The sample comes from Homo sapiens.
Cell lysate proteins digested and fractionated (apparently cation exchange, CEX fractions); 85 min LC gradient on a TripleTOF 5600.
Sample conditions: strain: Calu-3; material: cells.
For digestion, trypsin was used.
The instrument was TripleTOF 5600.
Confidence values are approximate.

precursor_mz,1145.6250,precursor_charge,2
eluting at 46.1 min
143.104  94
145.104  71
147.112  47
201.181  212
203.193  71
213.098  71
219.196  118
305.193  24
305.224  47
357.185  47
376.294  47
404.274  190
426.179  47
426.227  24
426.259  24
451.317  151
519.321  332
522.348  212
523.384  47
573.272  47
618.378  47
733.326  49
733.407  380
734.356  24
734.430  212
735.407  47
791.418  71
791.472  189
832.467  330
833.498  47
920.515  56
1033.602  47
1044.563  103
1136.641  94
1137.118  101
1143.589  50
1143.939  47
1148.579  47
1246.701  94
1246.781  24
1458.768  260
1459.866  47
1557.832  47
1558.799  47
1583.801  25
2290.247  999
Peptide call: (itraq8)-VDVDVPDVNIEGPDAK(itraq8) [99%]
Mods: an iTRAQ 8-plex tag on the N-terminus and an iTRAQ 8-plex tag on K16
Precursor error: +1.8 ppm
Intensity explained: 63%
Bonds covered: 11 of 15
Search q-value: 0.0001
Source protein: Neuroblast differentiation-associated protein AHNAK (AHNAK, Q09666)
Species: Homo sapiens
Observed mass: 2289.235 Da
Stretches of unproven order: D2-V3, P6-D7, V8-N9, P13-D14
Assigned peaks: 404.274 is b1; 451.317 is y1; 522.348 is y2; 618.378 is b3; 733.407 is b4; 734.430 is y4; 791.472 is y5; 832.467 is b5; 920.515 is y6; 1033.602 is y7; 1044.563 is b7; 1137.118 is precursor-NH3++; 1246.701 is y9; 1458.768 is y11; 1557.832 is y12; 2290.247 is precursor